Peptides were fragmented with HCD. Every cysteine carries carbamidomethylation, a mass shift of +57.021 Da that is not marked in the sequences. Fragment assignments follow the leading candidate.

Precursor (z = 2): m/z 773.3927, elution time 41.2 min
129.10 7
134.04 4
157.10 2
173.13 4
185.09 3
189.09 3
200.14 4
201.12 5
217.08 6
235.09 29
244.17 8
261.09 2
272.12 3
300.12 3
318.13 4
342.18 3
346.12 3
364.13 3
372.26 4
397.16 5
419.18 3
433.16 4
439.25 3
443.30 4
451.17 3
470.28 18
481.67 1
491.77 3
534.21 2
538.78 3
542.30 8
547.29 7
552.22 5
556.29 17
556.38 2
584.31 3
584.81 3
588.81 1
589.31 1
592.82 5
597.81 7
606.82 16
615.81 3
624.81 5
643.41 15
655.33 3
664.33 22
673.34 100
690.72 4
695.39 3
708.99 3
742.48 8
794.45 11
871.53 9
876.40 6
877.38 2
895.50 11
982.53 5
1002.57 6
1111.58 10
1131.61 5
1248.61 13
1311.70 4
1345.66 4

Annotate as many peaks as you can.
- y1, 134.04
- int. SP-CO, 157.10
- a2, 173.13
- int. SP, 185.09
- int. TS, 189.09
- b2, 201.12
- y2-H2O, 217.08
- y2, 235.09
- int. TSE-H2O, 300.12
- int. TSE, 318.13
- int. PPF, 342.18
- y3-H2O, 346.12
- y3, 364.13
- int. TSET, 419.18
- y4-H2O, 433.16
- b8-H2O^2, 439.25
- y4, 451.17
- int. PPFK, 470.28
- y5-H2O, 534.21
- b5, 542.30
- y5, 552.22
- y11^2, 624.81
- y12-H2O^2, 664.33
- y12^2, 673.34
- int. PPFKPQ, 695.39
- y8, 876.40
- b8, 895.50
- y11, 1248.61
- b12, 1311.70
- y12, 1345.66

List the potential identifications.
LSPPFKPQVTSETD
ID confidence: confident, 99%
Competing matches: none found

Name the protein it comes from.
RAC-alpha serine/threonine-protein kinase (AKT1, P31749), residues 421 to 434.

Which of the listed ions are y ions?
y1, y2, y3, y4, y5, y8, y11 and y12.